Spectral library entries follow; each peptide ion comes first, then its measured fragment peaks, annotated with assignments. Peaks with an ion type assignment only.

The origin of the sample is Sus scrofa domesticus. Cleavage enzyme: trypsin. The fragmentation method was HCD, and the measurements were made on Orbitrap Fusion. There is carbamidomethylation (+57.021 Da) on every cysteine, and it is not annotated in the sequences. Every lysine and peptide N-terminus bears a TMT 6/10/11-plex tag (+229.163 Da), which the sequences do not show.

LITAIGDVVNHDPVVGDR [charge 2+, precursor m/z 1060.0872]
110.071 3 imm(H)
158.092 3 y_1-17
169.133 2 int(PV-28)
175.119 27 y_1
197.128 4 int(PV)
230.170 52 cleaved tag
296.197 2 int(PVV)
315.259 14 a_1
343.254 29 b_1
347.167 5 y_3
367.136 3 int(NHD)
428.342 6 a_2
456.338 18 b_2
557.386 12 b_3
610.411 4 b_4-18
624.347 2 y_6-18
625.332 3 y_6-17
628.422 23 b_4
642.356 100 y_6
739.416 3 b_12(2+)
739.914 5 b_12(2+) isotope
741.506 11 b_5
757.382 3 y_7
894.443 3 y_8
913.553 17 b_7
1012.622 7 b_8
1111.689 5 b_9
1206.620 5 y_11
1225.730 3 b_10
1378.673 2 y_13
1477.812 7 b_12
ID confidence: 0.99